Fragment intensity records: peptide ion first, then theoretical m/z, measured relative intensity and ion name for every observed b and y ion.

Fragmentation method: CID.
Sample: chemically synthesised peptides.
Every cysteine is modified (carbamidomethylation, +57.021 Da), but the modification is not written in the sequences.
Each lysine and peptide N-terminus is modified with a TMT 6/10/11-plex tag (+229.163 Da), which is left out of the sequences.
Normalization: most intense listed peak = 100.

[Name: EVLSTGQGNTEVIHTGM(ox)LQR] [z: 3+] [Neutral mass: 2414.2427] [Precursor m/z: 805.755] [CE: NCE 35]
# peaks
359.21; 11 b1,
416.26; 5 y3,
429.72; 16 y7 2+,
458.28; 21 b2,
486.26; 11 y8 2+,
535.79; 11 y9 2+,
563.30; 5 y4,
571.37; 58 b3,
600.31; 74 y10 2+,
620.32; 42 y5,
650.84; 16 y11 2+,
658.40; 47 b4,
707.86; 5 y12 2+,
721.37; 68 y6,
736.37; 11 y13 2+,
759.45; 32 b5,
816.47; 16 b6,
847.95; 63 b14 2+,
858.43; 100 y7,
898.47; 53 b15 2+,
922.95; 11 y17 2+,
926.98; 5 b16 2+,
944.53; 47 b7,
971.51; 68 y8,
979.49; 11 y18 2+,
1000.50; 11 b17 2+,
1001.55; 32 b8,
1029.03; 11 y19 2+,
1057.04; 11 b18 2+,
1070.58; 26 y9,
1115.59; 26 b9,
1121.07; 32 b19 2+,
1199.62; 16 y10,
1216.64; 11 b10,
1345.68; 21 b11,
1444.75; 21 b12,
1557.83; 21 b13

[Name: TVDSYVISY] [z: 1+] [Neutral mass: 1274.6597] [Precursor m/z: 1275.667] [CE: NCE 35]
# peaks
430.29; 3 b2,
545.31; 31 b3,
632.35; 12 b4,
795.41; 44 b5,
894.48; 91 b6,
1007.56; 100 b7,
1094.59; 43 b8

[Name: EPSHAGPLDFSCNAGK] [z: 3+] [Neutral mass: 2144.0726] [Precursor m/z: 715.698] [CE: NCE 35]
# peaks
340.68; 10 b4 2+,
359.21; 10 b1,
376.28; 16 y1,
389.71; 2 y5 2+,
404.71; 20 b6 2+,
433.30; 56 y2,
453.24; 6 b7 2+,
504.33; 30 y3,
506.76; 2 y7 2+,
509.78; 20 b8 2+,
543.30; 7 b3,
564.27; 1 y8 2+,
567.29; 100 b9 2+,
618.38; 33 y4,
640.83; 59 b10 2+,
669.34; 24 y10 2+,
680.36; 37 b4,
684.34; 20 b11 2+,
697.85; 26 y11 2+,
733.37; 18 y12 2+,
751.39; 29 b5,
764.36; 18 b12 2+,
778.41; 29 y5,
801.90; 1 y13 2+,
808.42; 16 b6,
821.38; 44 b13 2+,
856.90; 46 b14 2+,
865.44; 39 y6,
885.41; 13 b15 2+,
893.94; 12 y15 2+,
1012.51; 33 y7,
1018.55; 3 b8,
1127.54; 19 y8,
1133.58; 5 b9,
1240.62; 1 y9,
1280.65; 2 b10,
1337.67; 4 y10,
1394.69; 3 y11

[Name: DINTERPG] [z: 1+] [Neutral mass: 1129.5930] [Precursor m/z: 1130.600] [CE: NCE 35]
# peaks
329.19; 2 y3,
345.20; 1 b1,
458.24; 3 y4,
559.28; 1 y5,
572.32; 3 b3,
673.37; 3 b4,
786.41; 100 y7,
802.41; 8 b5,
958.52; 16 b6,
1055.57; 1 b7

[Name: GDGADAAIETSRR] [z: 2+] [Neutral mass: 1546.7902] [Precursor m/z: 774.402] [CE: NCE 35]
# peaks
287.19; 3 b1,
402.22; 43 b2,
452.25; 9 y8 2+,
459.24; 3 b3,
519.30; 10 y4,
530.28; 4 b4,
573.80; 70 y11 2+,
631.31; 6 y12 2+,
645.30; 100 b5,
648.34; 2 y5,
687.35; 38 b12 2+,
716.34; 6 b6,
761.43; 2 y6,
787.38; 5 b7,
832.46; 3 y7,
900.46; 6 b8,
903.50; 70 y8,
1018.53; 3 y9,
1029.51; 16 b9,
1089.56; 1 y10,
1130.55; 4 b10,
1146.59; 32 y11,
1217.58; 2 b11,
1373.69; 41 b12

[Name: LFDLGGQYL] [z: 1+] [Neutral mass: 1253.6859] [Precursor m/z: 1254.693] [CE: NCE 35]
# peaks
490.32; 10 b2,
605.35; 87 b3,
650.35; 1 y6,
718.43; 28 b4,
775.46; 23 b5,
832.48; 26 b6,
912.45; 3 y8,
960.54; 100 b7,
1123.60; 86 b8

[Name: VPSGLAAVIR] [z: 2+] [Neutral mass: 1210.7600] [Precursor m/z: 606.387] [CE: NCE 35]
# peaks
175.12; 1 y1,
329.24; 30 b1,
570.34; 1 b4,
683.43; 2 b5,
699.45; 2 y7,
754.47; 2 b6,
786.48; 2 y8,
825.50; 6 b7,
883.54; 100 y9,
924.57; 6 b8,
1037.66; 5 b9

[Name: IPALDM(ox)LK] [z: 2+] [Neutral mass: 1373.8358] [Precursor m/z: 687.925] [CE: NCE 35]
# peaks
343.25; 59 b1,
376.28; 8 y1,
489.36; 5 y2,
511.34; 3 b3,
516.80; 18 y7 2+,
624.43; 5 b4,
636.40; 24 y3,
739.46; 34 b5,
751.42; 6 y4,
864.51; 3 y5,
886.49; 2 b6,
935.54; 3 y6,
999.57; 2 b7,
1032.60; 100 y7

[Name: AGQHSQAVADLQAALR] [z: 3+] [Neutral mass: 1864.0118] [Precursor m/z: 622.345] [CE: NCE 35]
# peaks
215.64; 3 y4 2+,
288.20; 3 y2,
301.21; 1 b1,
312.18; 11 b4 2+,
355.69; 23 b5 2+,
358.23; 3 b2,
359.24; 5 y3,
419.72; 49 b6 2+,
430.28; 11 y4,
455.24; 100 b7 2+,
486.29; 25 b3,
504.77; 69 b8 2+,
540.29; 34 b9 2+,
558.34; 20 y5,
578.33; 3 y11 2+,
597.81; 50 b10 2+,
654.35; 8 b11 2+,
671.42; 31 y6,
690.37; 2 y13 2+,
710.38; 13 b5,
718.38; 11 b12 2+,
753.90; 10 b13 2+,
754.40; 3 y14 2+,
786.45; 38 y7,
789.42; 11 b14 2+,
838.44; 2 b6,
845.96; 6 b15 2+,
857.48; 87 y8,
909.47; 2 b7,
956.55; 43 y9,
1008.54; 2 b8,
1027.59; 36 y10,
1155.65; 10 y11,
1242.68; 5 y12